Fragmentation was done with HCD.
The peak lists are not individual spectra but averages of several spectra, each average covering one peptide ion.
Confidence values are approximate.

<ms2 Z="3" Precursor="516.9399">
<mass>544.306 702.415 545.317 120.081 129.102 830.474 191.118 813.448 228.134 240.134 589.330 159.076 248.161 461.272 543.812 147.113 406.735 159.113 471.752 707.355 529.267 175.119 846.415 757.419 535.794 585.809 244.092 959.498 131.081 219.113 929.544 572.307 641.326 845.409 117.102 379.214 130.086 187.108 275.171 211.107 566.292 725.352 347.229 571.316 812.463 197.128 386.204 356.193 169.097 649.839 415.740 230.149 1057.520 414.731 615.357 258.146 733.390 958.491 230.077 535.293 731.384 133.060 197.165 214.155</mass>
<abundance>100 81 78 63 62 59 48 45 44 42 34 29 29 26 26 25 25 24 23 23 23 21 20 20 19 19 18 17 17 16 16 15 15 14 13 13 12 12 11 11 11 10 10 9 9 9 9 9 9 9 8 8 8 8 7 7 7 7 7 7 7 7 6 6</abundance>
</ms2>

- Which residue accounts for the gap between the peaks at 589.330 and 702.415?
  Measured gap 113.085 versus residue mass 113.084: a match to leucine or isoleucine (L/I).

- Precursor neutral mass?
  1547.798 Da; that is (m/z − 1.00728) times 3.

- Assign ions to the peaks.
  {"129.102": "y(1)-H2O", "130.086": "y(1)-NH3", "131.081": "internal AS-CO", "147.113": "y(1)", "159.076": "internal AS", "159.113": "internal SV-CO", "169.097": "internal SV-H2O", "187.108": "internal SV", "228.134": "internal VQ", "230.149": "a(2)", "240.134": "b(2)-H2O", "248.161": "y(2)", "258.146": "b(2)", "347.229": "y(3)", "356.193": "internal LQN", "386.204": "internal ASVQ", "406.735": "y(7)-H2O++", "415.740": "y(7)++", "461.272": "y(4)", "535.794": "y(10)-NH3++", "544.306": "y(10)++", "571.316": "y(5)-H2O", "572.307": "y(5)-NH3", "589.330": "y(5)", "702.415": "y(6)", "812.463": "y(7)-H2O", "813.448": "y(7)-NH3", "830.474": "y(7)", "929.544": "y(8)"}

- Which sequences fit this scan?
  {"EKGM[+15.9949]ASVQLQNVTK": "very high, 99%"}

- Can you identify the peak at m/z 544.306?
  Ion: y(10)++. m/z: 544.306. Corresponds to the last 10 residues (ASVQLQNVTK), charge 2+.

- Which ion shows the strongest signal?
  What appears at m/z 544.306 is y(10)++, namely the last 10 residues (ASVQLQNVTK), charge 2+.